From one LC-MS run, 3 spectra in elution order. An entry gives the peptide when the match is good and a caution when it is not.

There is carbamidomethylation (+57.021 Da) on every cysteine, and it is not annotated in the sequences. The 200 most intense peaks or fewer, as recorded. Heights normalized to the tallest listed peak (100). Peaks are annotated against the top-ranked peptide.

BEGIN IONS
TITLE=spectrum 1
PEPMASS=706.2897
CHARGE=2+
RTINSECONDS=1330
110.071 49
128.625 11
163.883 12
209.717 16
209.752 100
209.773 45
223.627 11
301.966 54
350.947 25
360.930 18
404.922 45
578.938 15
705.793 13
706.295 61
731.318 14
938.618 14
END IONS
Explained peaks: none made
Peptide candidates: unidentified

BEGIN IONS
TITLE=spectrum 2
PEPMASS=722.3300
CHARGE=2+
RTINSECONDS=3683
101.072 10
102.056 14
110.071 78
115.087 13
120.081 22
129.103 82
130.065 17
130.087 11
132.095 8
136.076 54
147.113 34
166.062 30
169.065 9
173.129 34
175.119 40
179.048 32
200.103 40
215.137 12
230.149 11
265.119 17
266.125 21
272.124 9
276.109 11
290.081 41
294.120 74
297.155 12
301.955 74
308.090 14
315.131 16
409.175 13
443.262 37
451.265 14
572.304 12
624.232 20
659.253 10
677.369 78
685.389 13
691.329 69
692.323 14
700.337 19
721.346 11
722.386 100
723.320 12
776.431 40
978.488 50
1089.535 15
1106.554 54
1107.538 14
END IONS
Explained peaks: none made
Peptide candidates: no reliable match

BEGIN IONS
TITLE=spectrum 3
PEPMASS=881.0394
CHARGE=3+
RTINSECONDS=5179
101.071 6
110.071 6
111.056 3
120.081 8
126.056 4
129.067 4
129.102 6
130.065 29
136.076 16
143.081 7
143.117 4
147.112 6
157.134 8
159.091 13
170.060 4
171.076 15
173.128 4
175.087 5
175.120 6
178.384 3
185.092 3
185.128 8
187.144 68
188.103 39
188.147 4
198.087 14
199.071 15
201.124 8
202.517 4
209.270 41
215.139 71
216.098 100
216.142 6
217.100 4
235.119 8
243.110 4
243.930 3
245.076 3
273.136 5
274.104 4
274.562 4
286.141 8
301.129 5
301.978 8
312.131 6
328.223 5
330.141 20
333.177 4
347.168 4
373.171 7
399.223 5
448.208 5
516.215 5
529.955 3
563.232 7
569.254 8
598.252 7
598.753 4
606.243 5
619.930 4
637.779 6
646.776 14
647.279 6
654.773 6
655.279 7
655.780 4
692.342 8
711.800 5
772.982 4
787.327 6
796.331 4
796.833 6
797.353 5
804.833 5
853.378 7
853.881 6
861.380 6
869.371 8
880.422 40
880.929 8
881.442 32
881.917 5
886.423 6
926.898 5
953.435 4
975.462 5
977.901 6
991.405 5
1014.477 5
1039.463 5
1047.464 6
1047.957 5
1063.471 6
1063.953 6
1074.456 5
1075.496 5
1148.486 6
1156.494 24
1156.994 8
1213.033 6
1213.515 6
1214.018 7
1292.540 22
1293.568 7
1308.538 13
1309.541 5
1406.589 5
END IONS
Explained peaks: none made
Peptide candidates: no confident match
A peptide near this m/z would explain some peaks: TLISSAITNQETCLDGFSHDDADK/3 at m/z 880.07, with y1 = 147.11 | b2 = 215.14 | b3 = 328.22 | y3 = 333.18 | y5 = 563.23 | y7 = 787.33 | y9 = 991.41

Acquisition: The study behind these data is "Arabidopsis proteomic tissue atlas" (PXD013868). Species: Arabidopsis thaliana. Sample details: strain: Columbia-0; genotype: wild type. Digested with trypsin. The mass spectrometer used was Q Exactive HF, with HCD as the fragmentation method.